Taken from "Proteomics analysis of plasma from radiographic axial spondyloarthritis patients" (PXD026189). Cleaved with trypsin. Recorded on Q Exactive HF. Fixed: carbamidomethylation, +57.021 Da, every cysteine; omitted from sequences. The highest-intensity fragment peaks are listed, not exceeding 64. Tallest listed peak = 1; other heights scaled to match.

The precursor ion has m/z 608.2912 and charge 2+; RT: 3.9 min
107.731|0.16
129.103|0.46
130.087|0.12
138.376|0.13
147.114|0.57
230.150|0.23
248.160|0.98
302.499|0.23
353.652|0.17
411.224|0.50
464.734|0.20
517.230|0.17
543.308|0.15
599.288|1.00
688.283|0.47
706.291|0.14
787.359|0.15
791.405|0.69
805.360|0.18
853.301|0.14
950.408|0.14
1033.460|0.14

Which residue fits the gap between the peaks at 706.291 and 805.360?
The spacing of 99.069 matches valine (V), whose residue mass is 99.068.

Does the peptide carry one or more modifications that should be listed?
Modifications to report: none.

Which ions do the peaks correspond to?
prec-H2O++ at 599.29 | y2+ at 248.16 | y7+ at 791.41 | y1+ at 147.11 | y3+ at 411.22 | b7-H2O+ at 688.28 | y1-H2O+ at 129.10 | y2-H2O+ at 230.15 | y8++ at 464.73 | b8+ at 805.36 | b7++ at 353.65 | b7+ at 706.29 | b9-H2O+ at 950.41 | y1-NH3+ at 130.09

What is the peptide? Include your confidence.
EGTHGSHVYTK - firm, 99%

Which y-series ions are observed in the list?
y1, y2, y3, y7 and y8.

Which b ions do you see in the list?
b7 and b8.

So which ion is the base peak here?
Peak m/z 599.288 -> prec-H2O++: the whole peptide after loss of water.

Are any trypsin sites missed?
It has none.